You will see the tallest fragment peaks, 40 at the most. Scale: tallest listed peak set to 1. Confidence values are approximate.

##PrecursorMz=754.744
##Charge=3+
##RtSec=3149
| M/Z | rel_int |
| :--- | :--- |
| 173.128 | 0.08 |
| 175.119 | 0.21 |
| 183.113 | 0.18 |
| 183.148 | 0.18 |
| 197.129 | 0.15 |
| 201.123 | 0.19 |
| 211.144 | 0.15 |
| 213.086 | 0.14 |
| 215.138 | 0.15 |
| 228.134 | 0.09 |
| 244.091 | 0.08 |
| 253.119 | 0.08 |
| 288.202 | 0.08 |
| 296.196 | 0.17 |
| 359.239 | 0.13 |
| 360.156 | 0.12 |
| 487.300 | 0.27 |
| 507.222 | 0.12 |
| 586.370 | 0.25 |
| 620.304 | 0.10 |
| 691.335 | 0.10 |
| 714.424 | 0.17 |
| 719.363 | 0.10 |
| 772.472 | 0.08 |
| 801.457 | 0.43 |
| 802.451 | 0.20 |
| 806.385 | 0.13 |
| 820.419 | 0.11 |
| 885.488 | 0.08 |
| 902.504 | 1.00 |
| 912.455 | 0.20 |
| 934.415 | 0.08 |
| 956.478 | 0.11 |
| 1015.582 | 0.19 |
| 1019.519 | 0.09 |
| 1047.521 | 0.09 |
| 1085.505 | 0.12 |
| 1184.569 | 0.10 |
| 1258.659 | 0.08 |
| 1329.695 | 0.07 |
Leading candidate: VTLPDFFLADQLTSQVQAIR [0.70] / VTLPDFFLADQITSQVQAIR [0.30]
I/L variants: identical fragment masses.
Neutral mass: 2261.210 Da
Explained peaks, taking the likeliest candidate: 173.128 (a2); 175.119 (y1); 183.113 (b2-H2O); 183.148 (internal-LP-CO); 197.129 (internal-TL-H2O); 201.123 (b2); 211.144 (internal-LP); 213.086 (internal-PD); 215.138 (internal-TL); 228.134 (internal-QV); 244.091 (internal-DQ); 288.202 (y2); 296.196 (b3-H2O); 359.239 (y3); 360.156 (internal-PDF); 487.300 (y4); 507.222 (internal-PDFF); 586.370 (y5); 620.304 (internal-PDFFL); 714.424 (y6); 801.457 (y7); 820.419 (b7); 885.488 (y8-NH3); 902.504 (y8); 1015.582 (y9); 1258.659 (y11); 1329.695 (y12)

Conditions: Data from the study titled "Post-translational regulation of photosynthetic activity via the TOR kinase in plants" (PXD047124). The material is from Nicotiana benthamiana. Experimental condition: material: leaf; treatment: biotin labelling; extract: streptavidin enrichment of biotinylated proteins. Proteins were proteolysed with trypsin. Precursors were fragmented using HCD; instrument: Q Exactive.